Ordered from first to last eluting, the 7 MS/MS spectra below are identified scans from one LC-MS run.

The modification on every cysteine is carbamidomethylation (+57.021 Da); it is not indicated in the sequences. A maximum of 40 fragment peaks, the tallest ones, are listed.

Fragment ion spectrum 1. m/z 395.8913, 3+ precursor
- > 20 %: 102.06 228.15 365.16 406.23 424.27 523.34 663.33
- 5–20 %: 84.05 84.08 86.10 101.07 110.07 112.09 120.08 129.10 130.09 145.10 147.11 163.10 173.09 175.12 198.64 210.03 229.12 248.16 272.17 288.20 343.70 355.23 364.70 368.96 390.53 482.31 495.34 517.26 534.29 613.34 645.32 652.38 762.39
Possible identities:
1. RAPVVEQGTTK (confidence 99%)
What each peak is: 84.05 imm E-H2O; 84.08 imm K-NH3; 101.07 imm Q; 102.06 imm E; 112.09 imm R-NH3; 129.10 y1-H2O; 130.09 y1-NH3; 147.11 y1; 163.10 b3^2+; 228.15 b2; 229.12 int. VE; 248.16 y2; 406.23 y4; 424.27 b4; 495.34 a5; 517.26 y5-NH3; 523.34 b5; 534.29 y5; 645.32 y6-H2O; 652.38 b6; 663.33 y6; 762.39 y7

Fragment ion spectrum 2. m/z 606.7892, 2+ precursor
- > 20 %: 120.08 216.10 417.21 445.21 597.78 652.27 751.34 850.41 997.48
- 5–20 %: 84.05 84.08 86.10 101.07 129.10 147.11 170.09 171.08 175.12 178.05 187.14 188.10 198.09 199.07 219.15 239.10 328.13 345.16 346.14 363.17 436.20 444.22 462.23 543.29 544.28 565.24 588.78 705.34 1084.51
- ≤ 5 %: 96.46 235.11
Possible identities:
1. QSFVVSECTR (confidence 99%)
What each peak is: 84.05 imm E-H2O; 101.07 a1; 120.08 imm F; 175.12 y1; 188.10 a2; 198.09 b2-H2O; 199.07 b2-NH3; 216.10 b2; 235.11 int. SF; 345.16 b3-H2O; 346.14 b3-NH3; 363.17 b3; 436.20 y3; 444.22 b4-H2O; 445.21 b4-NH3; 462.23 b4; 543.29 b5-H2O; 544.28 b5-NH3; 565.24 y4; 597.78 parent-H2O^2+; 652.27 y5; 751.34 y6; 850.41 y7; 997.48 y8; 1084.51 y9

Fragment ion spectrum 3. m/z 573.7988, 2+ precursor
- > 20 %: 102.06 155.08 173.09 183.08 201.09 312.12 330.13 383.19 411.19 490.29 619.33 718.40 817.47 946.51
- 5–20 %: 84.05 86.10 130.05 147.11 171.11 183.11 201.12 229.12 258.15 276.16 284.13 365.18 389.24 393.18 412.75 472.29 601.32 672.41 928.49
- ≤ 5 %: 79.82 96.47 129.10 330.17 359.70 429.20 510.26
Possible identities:
1. EAEVVETIEK (confidence 99%)
What each peak is: 84.05 imm E-H2O; 86.10 imm L/I; 102.06 a1; 129.10 y1-H2O; 147.11 y1; 173.09 a2; 183.08 b2-H2O; 201.09 b2; 201.12 int. EV-CO; 229.12 int. EV; 258.15 y2-H2O; 276.16 y2; 312.12 b3-H2O; 330.13 b3; 330.17 int. VET; 359.70 y6^2+; 389.24 y3; 411.19 b4-H2O; 429.20 b4; 490.29 y4; 510.26 b5-H2O; 601.32 y5-H2O; 619.33 y5; 718.40 y6; 817.47 y7; 928.49 y8-H2O; 946.51 y8

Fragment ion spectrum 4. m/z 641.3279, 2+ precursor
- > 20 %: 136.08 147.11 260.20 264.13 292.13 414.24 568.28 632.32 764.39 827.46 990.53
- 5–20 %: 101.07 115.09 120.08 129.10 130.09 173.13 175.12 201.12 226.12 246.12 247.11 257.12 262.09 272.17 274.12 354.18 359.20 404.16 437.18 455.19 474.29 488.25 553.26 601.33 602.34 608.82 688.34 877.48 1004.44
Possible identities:
1. QYYPQQVDIK (confidence 99%)
What each peak is: 101.07 a1; 129.10 y1-H2O; 130.09 y1-NH3; 136.08 imm Y; 147.11 y1; 226.12 int. PQ; 257.12 int. QQ; 260.20 y2; 264.13 a2; 274.12 b2-H2O; 292.13 b2; 354.18 int. PQQ; 414.24 y7^2+; 437.18 b3-H2O; 455.19 b3; 474.29 y4; 568.28 int. PQQVD; 632.32 parent-H2O^2+; 827.46 y7; 990.53 y8; 1004.44 b8-H2O

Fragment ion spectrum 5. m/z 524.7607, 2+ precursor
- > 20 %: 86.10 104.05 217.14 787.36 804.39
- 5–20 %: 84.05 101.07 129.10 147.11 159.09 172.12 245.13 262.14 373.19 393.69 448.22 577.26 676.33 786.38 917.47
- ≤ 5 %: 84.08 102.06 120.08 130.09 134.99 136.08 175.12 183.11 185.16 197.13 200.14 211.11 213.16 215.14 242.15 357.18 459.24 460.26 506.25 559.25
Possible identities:
1. MIQVEWDK (confidence 99%)
What each peak is: 84.05 imm E-H2O; 84.08 imm K-NH3; 86.10 imm L/I; 101.07 imm Q; 102.06 imm E; 104.05 imm M; 129.10 y1-H2O; 130.09 y1-NH3; 147.11 y1; 159.09 imm W; 217.14 a2; 242.15 int. IQ; 245.13 b2; 262.14 y2; 357.18 int. QVE; 373.19 b3; 393.69 y6-H2O^2+; 448.22 y3; 459.24 y7^2+; 559.25 y4-H2O; 577.26 y4; 676.33 y5; 786.38 y6-H2O; 787.36 y6-NH3; 804.39 y6; 917.47 y7

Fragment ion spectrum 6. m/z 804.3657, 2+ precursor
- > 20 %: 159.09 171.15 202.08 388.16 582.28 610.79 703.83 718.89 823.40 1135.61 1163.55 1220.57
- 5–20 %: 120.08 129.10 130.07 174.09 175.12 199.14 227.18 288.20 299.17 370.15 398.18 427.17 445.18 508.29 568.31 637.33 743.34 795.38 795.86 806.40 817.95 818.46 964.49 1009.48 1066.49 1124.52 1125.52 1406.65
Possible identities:
1. NSWGPGWGEEGYIR (confidence 99%)
What each peak is: 159.09 imm W; 174.09 a2; 175.12 y1; 202.08 b2; 288.20 y2; 370.15 b3-H2O; 388.16 b3; 398.18 int. WGPG; 427.17 b4-H2O; 445.18 b4; 508.29 y4; 582.28 y10^2+; 610.79 y11^2+; 637.33 y5; 703.83 y12^2+; 823.40 y7; 1009.48 y8; 1066.49 y9; 1163.55 y10; 1220.57 y11; 1406.65 y12

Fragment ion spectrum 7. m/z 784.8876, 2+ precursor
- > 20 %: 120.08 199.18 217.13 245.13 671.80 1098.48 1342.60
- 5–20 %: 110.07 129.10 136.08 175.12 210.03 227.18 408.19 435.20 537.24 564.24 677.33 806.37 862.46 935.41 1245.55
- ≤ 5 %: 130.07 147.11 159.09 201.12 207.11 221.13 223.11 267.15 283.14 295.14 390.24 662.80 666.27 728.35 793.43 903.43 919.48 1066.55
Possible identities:
1. IIPFYEELEMER (confidence 99%)
What each peak is: 120.08 imm F; 136.08 imm Y; 175.12 y1; 199.18 a2; 217.13 int. PF-CO; 227.18 b2; 245.13 int. PF; 408.19 int. PFY; 435.20 y3; 537.24 int. PFYE; 564.24 y4; 662.80 y10-H2O^2+; 666.27 int. PFYEE; 671.80 y10^2+; 677.33 y5; 728.35 y11^2+; 806.37 y6; 935.41 y7; 1098.48 y8; 1245.55 y9; 1342.60 y10

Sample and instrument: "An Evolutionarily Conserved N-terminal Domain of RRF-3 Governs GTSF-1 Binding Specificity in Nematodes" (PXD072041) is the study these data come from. Species listed for the study: Caenorhabditis briggsae and Pristionchus pacificus. Recorded for this sample: material: whole animals (gravid adults); genotype: wild type; treatment: IgG control (rabbit IgG); time: adult; extract: immunoprecipitation. Enzymatic digestion was performed using trypsin. Setup: Q Exactive Plus, HCD.